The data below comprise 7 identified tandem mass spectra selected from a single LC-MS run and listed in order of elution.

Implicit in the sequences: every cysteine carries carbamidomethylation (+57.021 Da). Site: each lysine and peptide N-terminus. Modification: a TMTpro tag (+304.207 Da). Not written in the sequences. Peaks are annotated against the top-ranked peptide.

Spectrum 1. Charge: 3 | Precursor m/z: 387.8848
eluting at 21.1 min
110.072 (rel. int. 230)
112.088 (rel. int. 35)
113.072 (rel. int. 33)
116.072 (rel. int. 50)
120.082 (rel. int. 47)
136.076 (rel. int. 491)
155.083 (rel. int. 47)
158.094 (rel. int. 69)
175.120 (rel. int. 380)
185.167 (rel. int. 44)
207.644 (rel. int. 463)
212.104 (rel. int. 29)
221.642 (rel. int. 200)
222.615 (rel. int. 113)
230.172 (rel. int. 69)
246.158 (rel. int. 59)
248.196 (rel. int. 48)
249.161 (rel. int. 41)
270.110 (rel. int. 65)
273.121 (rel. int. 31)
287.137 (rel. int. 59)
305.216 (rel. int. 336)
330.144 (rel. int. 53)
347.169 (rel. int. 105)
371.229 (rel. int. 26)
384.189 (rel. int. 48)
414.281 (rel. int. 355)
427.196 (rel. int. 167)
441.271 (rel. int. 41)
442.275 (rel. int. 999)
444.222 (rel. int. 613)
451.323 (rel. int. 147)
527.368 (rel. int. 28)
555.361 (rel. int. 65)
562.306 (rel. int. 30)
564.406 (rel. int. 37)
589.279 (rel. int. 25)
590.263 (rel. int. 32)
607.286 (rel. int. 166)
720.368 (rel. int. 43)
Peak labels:
m/z 442.275: b1
m/z 444.222: y4
m/z 136.076: imm(Y)
m/z 175.120: y1
m/z 414.281: a1
m/z 305.216: whole tag
m/z 110.072: imm(H)
m/z 221.642: b1^2
m/z 427.196: y4-NH3
m/z 607.286: y5
m/z 222.615: y4^2
m/z 347.169: y3
m/z 158.094: y1-NH3
m/z 270.110: internal PGD
m/z 555.361: b2
m/z 330.144: y3-NH3
m/z 155.083: internal PG
m/z 720.368: y6
m/z 112.088: imm(R-NH3)
m/z 590.263: y5-NH3
m/z 273.121: y2-NH3
m/z 527.368: a2
m/z 589.279: y5-H2O
Ranking:
* HIYPGDR, 99%
Mass error: +5.4 ppm
From protein: Histone deacetylase 11 (Hdac11, Q91WA3)
Residues whose order the peaks leave open: G5-D6

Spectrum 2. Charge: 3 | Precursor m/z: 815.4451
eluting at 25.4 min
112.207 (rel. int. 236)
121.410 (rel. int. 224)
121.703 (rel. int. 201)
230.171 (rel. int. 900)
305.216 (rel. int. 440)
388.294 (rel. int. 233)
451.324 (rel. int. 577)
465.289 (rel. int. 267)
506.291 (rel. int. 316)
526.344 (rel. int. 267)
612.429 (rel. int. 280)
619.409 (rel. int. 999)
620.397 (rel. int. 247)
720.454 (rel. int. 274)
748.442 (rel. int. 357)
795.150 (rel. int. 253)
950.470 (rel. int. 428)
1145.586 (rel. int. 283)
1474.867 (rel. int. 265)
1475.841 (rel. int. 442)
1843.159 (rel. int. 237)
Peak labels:
m/z 619.409: y3
m/z 451.324: y1
m/z 305.216: whole tag
m/z 950.470: b7
m/z 748.442: y4
m/z 506.291: b3
Ranking:
* GGSLESDGCPKEPAK, 90%
Mass error: -2.6 ppm
From protein: Methyl-CpG-binding protein 2 (Mecp2, Q9Z2D6)
Residues whose order the peaks leave open: G1-S3, L4-D7, G8-K11, P13-A14

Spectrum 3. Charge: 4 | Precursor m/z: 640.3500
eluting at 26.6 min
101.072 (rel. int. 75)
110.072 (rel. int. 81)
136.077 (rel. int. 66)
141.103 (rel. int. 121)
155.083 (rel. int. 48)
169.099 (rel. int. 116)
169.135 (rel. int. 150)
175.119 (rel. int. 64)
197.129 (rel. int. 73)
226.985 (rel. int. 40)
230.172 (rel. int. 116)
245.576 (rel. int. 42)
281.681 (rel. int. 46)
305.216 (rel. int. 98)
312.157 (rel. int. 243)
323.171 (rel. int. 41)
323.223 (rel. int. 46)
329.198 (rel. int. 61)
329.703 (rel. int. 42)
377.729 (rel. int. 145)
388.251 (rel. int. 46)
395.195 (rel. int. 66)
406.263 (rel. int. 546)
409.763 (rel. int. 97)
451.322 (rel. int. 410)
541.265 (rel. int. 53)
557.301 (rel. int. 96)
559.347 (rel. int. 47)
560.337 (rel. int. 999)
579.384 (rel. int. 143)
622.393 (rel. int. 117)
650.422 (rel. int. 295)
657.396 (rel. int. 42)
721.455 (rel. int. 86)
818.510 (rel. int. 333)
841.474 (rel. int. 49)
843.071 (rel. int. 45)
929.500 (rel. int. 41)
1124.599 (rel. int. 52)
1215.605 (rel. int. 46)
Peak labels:
m/z 560.337: b3
m/z 406.263: b1
m/z 451.322: y1
m/z 818.510: y5
m/z 650.422: y3
m/z 312.157: internal PVD
m/z 169.135: internal PV-CO
m/z 579.384: y2
m/z 141.103: internal PA-CO
m/z 169.099: internal PA
m/z 305.216: whole tag
m/z 409.763: y5^2
m/z 721.455: y4
m/z 101.072: imm(Q)
m/z 197.129: internal PV
m/z 541.265: internal PVDTQ
m/z 841.474: b6
m/z 155.083: internal PG
m/z 281.681: y2-NH3^2
m/z 657.396: b4
Ranking:
* TPGPPSSQGSPVDTQPAAQK, 90%
Mass error: +3.0 ppm
From protein: Synaptojanin-1 (Synj1, Q8CHC4)
Residues whose order the peaks leave open: P2-G3, P5-S6, S7-Q15

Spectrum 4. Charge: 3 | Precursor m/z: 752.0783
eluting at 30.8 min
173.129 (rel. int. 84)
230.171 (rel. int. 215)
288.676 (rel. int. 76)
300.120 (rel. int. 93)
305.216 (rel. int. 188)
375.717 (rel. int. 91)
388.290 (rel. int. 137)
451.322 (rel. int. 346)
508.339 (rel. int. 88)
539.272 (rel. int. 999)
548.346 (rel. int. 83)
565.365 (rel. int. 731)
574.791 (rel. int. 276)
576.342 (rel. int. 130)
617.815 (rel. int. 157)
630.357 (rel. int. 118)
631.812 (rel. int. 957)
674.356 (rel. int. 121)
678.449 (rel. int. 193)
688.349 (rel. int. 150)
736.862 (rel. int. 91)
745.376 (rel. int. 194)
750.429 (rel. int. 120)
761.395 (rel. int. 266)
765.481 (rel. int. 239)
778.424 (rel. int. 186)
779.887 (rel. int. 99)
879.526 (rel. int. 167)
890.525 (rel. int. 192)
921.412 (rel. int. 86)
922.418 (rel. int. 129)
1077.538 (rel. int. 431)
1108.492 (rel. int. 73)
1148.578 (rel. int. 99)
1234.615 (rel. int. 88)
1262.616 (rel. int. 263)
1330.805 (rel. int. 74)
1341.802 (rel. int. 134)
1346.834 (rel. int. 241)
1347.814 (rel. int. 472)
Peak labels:
m/z 539.272: b7^2
m/z 631.812: b9^2
m/z 565.365: y2
m/z 1077.538: b7
m/z 451.322: y1
m/z 574.791: b8^2
m/z 761.395: b4-NH3
m/z 1262.616: b9
m/z 765.481: y4
m/z 745.376: b11^2
m/z 678.449: y3
m/z 305.216: whole tag
m/z 778.424: b4
m/z 879.526: y5
m/z 688.349: b10^2
m/z 576.342: b2
m/z 750.429: a4
m/z 630.357: b3-NH3
m/z 1148.578: b8
m/z 779.887: b12-H2O^2
m/z 300.120: internal PSD
m/z 736.862: b11-NH3^2
m/z 1234.615: a9
m/z 548.346: a2
m/z 288.676: b2^2
Ranking:
* RDAMPSDANLNSINK, 99%
Mass error: +4.3 ppm
From protein: Protein phosphatase 3 catalytic subunit alpha (Ppp3ca, P63328)
Residues whose order the peaks leave open: R1-D2, A3-M4, P5-D7

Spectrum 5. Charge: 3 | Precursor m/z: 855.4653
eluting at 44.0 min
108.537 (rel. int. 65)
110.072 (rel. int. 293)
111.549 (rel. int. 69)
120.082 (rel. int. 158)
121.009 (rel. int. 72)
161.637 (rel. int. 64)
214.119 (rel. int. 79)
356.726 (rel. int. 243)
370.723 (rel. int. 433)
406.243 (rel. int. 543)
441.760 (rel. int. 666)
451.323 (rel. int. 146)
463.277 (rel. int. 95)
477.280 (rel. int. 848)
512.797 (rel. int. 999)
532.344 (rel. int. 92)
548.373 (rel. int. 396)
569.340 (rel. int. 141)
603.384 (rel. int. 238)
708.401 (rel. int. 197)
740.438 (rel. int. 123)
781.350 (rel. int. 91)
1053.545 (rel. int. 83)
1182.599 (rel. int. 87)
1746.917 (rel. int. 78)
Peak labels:
m/z 512.797: b8^2
m/z 477.280: b7^2
m/z 441.760: b6^2
m/z 406.243: b5^2
m/z 370.723: b4^2
m/z 548.373: y2
m/z 110.072: imm(H)
m/z 603.384: b3
m/z 708.401: y3
m/z 120.082: imm(F)
m/z 451.323: y1
m/z 569.340: b9^2
m/z 740.438: b4
m/z 532.344: b2
m/z 214.119: internal AAA
Ranking:
* VQAHAAAALINFTEDCPK, 99%
Mass error: +1.0 ppm
From protein: Importin-5 (Ipo5, Q8BKC5)
Residues whose order the peaks leave open: V1-Q2, I10-D15

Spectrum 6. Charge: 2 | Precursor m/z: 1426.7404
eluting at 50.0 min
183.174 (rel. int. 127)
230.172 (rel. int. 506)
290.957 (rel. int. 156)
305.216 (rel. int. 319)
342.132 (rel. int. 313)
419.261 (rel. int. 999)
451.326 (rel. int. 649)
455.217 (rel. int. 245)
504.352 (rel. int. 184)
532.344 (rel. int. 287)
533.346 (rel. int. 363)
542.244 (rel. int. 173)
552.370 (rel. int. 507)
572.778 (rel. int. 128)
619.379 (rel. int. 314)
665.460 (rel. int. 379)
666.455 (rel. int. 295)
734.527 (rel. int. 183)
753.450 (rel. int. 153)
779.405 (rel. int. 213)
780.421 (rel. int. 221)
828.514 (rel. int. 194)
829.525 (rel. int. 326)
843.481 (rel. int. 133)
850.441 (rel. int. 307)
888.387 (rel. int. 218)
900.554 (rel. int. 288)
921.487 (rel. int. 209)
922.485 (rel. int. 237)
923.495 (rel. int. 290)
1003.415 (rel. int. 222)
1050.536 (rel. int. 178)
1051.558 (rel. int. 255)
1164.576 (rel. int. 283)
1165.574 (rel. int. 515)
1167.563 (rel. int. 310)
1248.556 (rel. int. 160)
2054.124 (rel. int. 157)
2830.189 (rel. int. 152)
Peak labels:
m/z 419.261: b1
m/z 451.326: y1
m/z 552.370: y2
m/z 665.460: y3
m/z 305.216: whole tag
m/z 619.379: b3
m/z 342.132: internal DPE
m/z 850.441: b5
m/z 532.344: b2
m/z 1164.576: b8
m/z 455.217: internal PEDL
m/z 922.485: b6 13C
m/z 779.405: b4
m/z 921.487: b6
m/z 828.514: y4
m/z 504.352: a2
Ranking:
* NISCAAQDPEDLSTFAYITK, 99%
Mass error: +3.6 ppm
From protein: Ankyrin repeat and sterile alpha motif domain-containing protein 1B (Anks1b, Q8BIZ1)
Residues whose order the peaks leave open: Q7-D8, P9-A16

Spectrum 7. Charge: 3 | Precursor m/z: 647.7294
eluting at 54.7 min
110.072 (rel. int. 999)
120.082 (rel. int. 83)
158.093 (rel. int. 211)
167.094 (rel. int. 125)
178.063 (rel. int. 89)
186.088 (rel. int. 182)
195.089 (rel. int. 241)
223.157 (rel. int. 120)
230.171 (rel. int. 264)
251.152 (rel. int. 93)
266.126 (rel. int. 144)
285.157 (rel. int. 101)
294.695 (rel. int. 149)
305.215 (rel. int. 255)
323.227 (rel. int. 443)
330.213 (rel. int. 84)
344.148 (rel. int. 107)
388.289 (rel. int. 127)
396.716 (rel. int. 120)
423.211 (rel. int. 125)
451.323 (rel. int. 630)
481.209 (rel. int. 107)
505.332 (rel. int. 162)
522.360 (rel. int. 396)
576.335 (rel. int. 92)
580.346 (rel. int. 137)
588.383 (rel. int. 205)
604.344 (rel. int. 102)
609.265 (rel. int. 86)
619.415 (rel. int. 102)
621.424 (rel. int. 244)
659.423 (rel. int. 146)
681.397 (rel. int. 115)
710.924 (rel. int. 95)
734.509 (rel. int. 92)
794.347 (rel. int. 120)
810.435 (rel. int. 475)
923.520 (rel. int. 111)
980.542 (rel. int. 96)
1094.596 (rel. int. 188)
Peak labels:
m/z 451.323: y1
m/z 810.435: b4
m/z 522.360: y2
m/z 305.215: whole tag
m/z 621.424: y3
m/z 1094.596: b7
m/z 505.332: y2-NH3
m/z 580.346: b2
m/z 681.397: b3
m/z 923.520: b5
m/z 285.157: internal LGN
m/z 980.542: b6
m/z 734.509: y4
m/z 120.082: imm(F)
Ranking:
* FQTELGNLLVAK, 99%
Mass error: +3.7 ppm
From protein: Guanylate-binding protein 2 (Gbp2, Q9Z0E6)
Residues whose order the peaks leave open: F1-Q2

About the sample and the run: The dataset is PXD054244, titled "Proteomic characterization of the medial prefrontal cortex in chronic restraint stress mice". The sample comes from Mus musculus. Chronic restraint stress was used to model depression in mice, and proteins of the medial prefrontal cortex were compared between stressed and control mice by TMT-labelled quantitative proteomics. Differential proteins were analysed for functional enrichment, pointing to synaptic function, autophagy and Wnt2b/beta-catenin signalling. Conditions of this sample: material: medial prefrontal cortex. The protein sample was treated with trypsin for digestion. Which instrument? Orbitrap Fusion Lumos.